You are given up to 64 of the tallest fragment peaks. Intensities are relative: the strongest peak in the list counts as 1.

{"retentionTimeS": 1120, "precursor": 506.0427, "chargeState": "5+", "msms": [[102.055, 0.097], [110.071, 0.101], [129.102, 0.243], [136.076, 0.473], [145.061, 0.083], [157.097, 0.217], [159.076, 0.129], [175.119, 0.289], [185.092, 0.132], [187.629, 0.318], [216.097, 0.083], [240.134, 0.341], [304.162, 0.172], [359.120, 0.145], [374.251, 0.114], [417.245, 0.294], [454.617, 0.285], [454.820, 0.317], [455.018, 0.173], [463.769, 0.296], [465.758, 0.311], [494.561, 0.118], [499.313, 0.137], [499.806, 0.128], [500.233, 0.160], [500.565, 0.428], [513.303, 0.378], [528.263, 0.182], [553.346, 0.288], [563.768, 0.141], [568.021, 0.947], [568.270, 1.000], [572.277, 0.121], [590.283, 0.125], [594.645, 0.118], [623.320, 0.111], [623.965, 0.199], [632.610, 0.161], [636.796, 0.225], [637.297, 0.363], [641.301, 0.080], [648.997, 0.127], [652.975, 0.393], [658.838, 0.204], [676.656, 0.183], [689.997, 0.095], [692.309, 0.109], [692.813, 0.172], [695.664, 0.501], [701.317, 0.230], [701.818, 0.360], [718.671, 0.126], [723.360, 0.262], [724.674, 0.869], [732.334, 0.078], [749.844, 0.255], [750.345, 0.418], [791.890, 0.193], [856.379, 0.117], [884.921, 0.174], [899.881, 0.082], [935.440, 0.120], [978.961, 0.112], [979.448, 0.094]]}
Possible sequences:
* ASVPSGASTGEHEAWELRDGDAKR, 0.90
Formula: C105H164N34O39
Calculated monoisotopic mass: 2525.1895 Da
Explained intensity: 41%
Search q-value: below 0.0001
Measured neutral mass: 2525.177 Da
Order not shown by the fragments: A1-S2, G10-E11, W15-E16, L17-D21, A22-K23
Fragment annotation: imm E 102.055, imm H 110.071, b2+ 159.076, y1+ 175.119, y3++ 187.629, internal SGA 216.097, b3-H2O+ 240.134, internal DGDA 359.120, y3+ 374.251, y21^5 454.617, y21^5 13C 454.820, y21^5 13C2 455.018, y8++ 465.758, y13+++ 528.263, y15+++ 590.283, y10++ 623.320, y16+++ 623.965, y17+++ 652.975, y11++ 658.838, y18+++ 676.656, y19+++ 695.664, y12++ 723.360, y20+++ 724.674, y13++ 791.890, y15++ 884.921, y16++ 935.440, y17++ 978.961

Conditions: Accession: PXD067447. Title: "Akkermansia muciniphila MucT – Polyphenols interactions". Sample source (organism): Akkermansia muciniphila ATCC BAA-835. Sample conditions: strain: MucT (ATCC BAA-835); material: cells; medium: basal medium; treatment: vehicle control; time: 21 h. The proteins were cleaved with trypsin. MS/MS on Orbitrap Exploris 480, fragmentation by HCD.